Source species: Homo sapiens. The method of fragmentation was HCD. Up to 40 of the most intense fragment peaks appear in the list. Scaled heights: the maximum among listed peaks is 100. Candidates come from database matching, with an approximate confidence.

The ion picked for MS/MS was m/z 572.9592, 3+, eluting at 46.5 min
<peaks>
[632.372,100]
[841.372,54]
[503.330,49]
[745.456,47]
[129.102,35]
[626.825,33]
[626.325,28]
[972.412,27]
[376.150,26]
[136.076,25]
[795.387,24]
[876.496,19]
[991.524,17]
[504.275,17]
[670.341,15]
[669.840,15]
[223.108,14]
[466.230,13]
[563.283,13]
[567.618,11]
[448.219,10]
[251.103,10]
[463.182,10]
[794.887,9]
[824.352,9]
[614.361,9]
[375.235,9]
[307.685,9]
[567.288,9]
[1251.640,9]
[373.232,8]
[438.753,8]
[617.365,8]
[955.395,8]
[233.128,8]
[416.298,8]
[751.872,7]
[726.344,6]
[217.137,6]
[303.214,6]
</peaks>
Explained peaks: 303.21 [y2 +RK], 416.30 [y3 +I], 503.33 [y4 +S], 632.37 [y5 +E], 745.46 [y6 +L], 373.23 [y6^2], 876.50 [y7 +M], 438.75 [y7^2], 991.52 [y8 +D], 1251.64 [y10 +PY], 626.33 [y10^2], 669.84 [y11^2 +S], 794.89 [y13^2 +SY], 466.23 [b4], 563.28 [b5 +P], 726.34 [b6 +Y], 841.37 [b7 +D], 972.41 [b8 +M], 129.10 [y1-H2O], 614.36 [y5-H2O], 307.69 [y5-H2O^2], 448.22 [b4-H2O], 824.35 [b7-NH3], 955.40 [b8-NH3], 567.29 [p-NH3^3], 223.11 [int(SY-CO)], 251.10 [int(SY)], 376.15 [int(PYD)], 463.18 [int(SPYD)], 136.08 [imm(Y)], 567.62 [p-NH3^3 M+1], 626.83 [y10^2 M+1], 670.34 [y11^2 M+1]
Ranked matches: {"KSYSPYDMLESIRK": "confident, 99%"}
Chemical formula: C76H121N19O24S
Share of listed intensity explained: 90%
Cleavages seen: 11 of 13